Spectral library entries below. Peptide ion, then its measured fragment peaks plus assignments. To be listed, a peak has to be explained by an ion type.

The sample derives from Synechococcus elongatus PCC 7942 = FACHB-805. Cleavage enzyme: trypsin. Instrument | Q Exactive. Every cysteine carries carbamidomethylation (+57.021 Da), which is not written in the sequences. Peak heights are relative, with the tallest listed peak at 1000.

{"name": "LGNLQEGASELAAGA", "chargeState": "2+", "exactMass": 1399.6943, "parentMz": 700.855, "peaks": [[101.071,368,"imm. Q"],[102.055,267,"imm. E"],[115.087,175,"internal-AA-CO"],[129.066,652,"y2-H2O+"],[143.082,257,"internal-AA"],[147.076,1000,"y2+"],[171.113,94,"b2+"],[185.128,214,"internal-LA"],[199.071,221,"internal-SE-H2O"],[200.103,100,"y3-H2O+"],[217.082,173,"internal-SE"],[218.113,386,"y3+"],[242.150,132,"internal-LQ"],[243.133,86,"internal-EL"],[258.108,128,"internal-QE"],[285.155,423,"b3+"],[289.150,82,"y4+"],[330.166,144,"internal-SEL"],[370.245,128,"a4+"],[398.239,121,"b4+"],[509.273,154,"b5-NH3+"],[526.298,175,"b5+"],[638.313,82,"b6-NH3+"],[655.340,105,"b6+"],[766.371,135,"b8-NH3+"],[783.401,122,"b8+"],[852.418,100,"b9-H2O+"],[981.460,235,"b10-H2O+"],[999.474,458,"b10+"]]}
Match confidence: secure